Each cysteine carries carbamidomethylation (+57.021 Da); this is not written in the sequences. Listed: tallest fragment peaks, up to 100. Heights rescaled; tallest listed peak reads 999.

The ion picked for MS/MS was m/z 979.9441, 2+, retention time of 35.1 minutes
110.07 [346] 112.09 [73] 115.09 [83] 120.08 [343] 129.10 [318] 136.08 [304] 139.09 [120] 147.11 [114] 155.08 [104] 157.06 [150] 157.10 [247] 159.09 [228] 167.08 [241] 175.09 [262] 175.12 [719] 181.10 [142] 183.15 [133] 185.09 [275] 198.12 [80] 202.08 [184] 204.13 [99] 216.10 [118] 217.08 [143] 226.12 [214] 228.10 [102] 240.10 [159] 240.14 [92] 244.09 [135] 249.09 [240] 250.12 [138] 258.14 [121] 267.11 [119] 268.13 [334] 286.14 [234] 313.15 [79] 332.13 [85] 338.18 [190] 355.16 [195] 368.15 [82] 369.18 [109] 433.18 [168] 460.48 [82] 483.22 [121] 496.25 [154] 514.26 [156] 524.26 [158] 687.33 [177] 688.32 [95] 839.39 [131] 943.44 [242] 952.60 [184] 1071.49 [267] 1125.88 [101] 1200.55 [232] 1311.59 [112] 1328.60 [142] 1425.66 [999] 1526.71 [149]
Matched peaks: 112.09 immonium R-NH3, 136.08 immonium Y, 157.10 a(2), 159.09 immonium W, 167.08 b(2)-H2O, 175.12 y(1), 185.09 b(2), 198.12 int PQ-CO, 226.12 int PQ, 249.09 int TM[Oxidation], 258.14 a(3), 268.13 b(3)-H2O, 286.14 b(3), 338.18 y(2), 355.16 int PQE, 369.18 b(4)-CH4SO, 433.18 b(4), 483.22 int PQEQ, 524.26 y(3), 687.33 y(4), 943.44 y(6), 1071.49 y(7), 1200.55 y(8), 1311.59 y(9)-NH3, 1328.60 y(9), 1425.66 y(10), 1526.71 y(11)
Best match: PSTM[Oxidation]TPQEQQQYWYR (confident)
Modified residues: oxidation on M4
Chemical formula: C86H123N23O28S
Monoisotopic mass: 1957.8629 Da
Error: +5.5 ppm
Intensity explained: 59%
Termini: one end was not made by the enzyme
Stretches of unproven order: P1-S2

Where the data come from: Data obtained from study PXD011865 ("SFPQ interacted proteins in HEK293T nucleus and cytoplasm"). Sample from Homo sapiens. Experimental condition: strain: HEK293T; material: nuclear fraction; extract: anti-SFPQ immunoprecipitation. The proteins were cleaved with trypsin. Precursors were fragmented using HCD; instrument: LTQ Orbitrap Elite.